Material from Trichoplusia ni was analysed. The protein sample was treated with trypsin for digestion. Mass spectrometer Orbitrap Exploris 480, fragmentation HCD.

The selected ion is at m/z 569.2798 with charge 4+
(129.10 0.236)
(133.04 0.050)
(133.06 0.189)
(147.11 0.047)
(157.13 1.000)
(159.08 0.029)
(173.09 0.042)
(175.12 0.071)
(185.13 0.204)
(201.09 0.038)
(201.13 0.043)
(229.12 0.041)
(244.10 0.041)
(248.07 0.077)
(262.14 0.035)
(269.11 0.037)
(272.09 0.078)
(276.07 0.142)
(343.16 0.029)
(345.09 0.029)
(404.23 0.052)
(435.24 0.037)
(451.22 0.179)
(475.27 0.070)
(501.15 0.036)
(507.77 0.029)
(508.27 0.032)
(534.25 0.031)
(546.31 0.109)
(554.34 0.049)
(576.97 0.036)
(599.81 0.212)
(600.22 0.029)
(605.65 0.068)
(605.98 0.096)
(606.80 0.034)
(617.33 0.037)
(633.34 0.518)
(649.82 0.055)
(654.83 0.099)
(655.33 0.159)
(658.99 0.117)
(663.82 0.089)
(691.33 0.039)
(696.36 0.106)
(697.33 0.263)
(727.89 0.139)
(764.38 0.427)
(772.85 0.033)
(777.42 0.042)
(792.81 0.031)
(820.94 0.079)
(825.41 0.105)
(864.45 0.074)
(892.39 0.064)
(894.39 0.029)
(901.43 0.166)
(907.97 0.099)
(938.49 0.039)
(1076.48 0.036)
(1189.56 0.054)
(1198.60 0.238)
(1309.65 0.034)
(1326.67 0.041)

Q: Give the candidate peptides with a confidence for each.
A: ALDC(cam)SSSVKQPSLHMSAAAASR
Confidence: secure
Other possibilities: -

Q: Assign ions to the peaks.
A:
175.12	y1
404.23	y4
475.27	y5
546.31	y6
633.34	y7
764.38	y8
901.43	y9
451.22	y9^2+
507.77	y10^2+
1198.60	y12
599.81	y12^2+
1326.67	y13
727.89	y14^2+
777.42	y15^2+
820.94	y16^2+
864.45	y17^2+
907.97	y18^2+
605.65	y18^3+
658.99	y19^3+
697.33	y20^3+
185.13	b2
1309.65	y13-17
654.83	y13-18^2+
655.33	y13-17^2+
157.13	a2
159.08	int(SA)
201.13	int(SL)
229.12	int(LD)
248.07	int(C(cam)S)
269.11	int(HM)
276.07	int(DC(cam))
435.24	int(PSLH)
133.04	Imm-C(cam)
508.27	y10^2+ isotope
605.98	y18^3+ isotope

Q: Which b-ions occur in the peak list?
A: b2.